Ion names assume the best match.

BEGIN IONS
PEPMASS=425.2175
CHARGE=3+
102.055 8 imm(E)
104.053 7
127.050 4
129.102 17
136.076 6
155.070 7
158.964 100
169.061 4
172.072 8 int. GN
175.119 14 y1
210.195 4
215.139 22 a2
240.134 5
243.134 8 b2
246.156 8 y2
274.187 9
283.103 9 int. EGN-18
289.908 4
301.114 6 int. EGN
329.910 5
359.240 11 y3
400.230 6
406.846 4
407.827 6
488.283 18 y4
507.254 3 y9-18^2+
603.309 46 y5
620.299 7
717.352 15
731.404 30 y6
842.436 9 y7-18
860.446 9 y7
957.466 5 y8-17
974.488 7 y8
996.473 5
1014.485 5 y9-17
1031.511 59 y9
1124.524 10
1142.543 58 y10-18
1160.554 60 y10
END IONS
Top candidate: IEGNEKDELAR, 99%
Modified residues: none | Chemical formula: C52H88N16O21 | Theoretical neutral mass: 1272.6310 Da | Precursor mass error: -0.3 ppm | Share of listed intensity explained: 64% | Cleavages seen: 10 of 10 | Taxon: Nitrososphaera viennensis

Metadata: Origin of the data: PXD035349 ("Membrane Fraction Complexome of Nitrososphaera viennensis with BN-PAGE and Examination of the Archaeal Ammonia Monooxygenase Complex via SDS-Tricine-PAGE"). The sample material stems from Nitrososphaera viennensis EN76. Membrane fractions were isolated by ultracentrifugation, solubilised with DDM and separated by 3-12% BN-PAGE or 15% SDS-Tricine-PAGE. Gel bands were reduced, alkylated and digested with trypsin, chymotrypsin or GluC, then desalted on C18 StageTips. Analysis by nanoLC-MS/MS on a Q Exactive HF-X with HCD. The sample: strain: EN76; material: membrane fraction; medium: freshwater medium with ammonium chloride and pyruvate; setting: continuous bioreactor culture; extract: n-dodecyl-beta-D-maltoside solubilised membrane proteins, gel bands. enzyme=trypsin. Charge deconvolution was applied to those fragments whose charge was readable.